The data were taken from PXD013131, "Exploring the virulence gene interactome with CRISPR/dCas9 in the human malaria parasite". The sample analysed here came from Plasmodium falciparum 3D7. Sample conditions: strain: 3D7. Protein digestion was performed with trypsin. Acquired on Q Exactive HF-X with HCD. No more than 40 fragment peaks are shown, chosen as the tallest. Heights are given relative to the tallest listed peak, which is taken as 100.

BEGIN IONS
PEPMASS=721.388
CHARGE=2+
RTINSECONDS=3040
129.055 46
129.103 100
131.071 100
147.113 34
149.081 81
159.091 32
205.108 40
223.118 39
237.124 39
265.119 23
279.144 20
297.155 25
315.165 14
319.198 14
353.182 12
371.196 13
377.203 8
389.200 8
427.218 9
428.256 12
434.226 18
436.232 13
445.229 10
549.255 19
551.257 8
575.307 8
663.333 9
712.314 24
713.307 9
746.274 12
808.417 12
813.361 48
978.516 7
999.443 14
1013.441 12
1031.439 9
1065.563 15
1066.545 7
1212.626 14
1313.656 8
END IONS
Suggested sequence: KTFSGIGFNLTEK
ID confidence: strong
Formula: C66H104N16O20
Monoisotopic mass: 1440.7613 Da
Explained intensity: 22%
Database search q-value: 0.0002
Precursor neutral mass: 1440.761 Da
Ion assignments:
mz,ion
129.103,y1-H2O
147.113,y1
377.203,y3
575.307,b11-NH3²⁺
808.417,y7
978.516,y9
1065.563,b10
1212.626,y11
1313.656,y12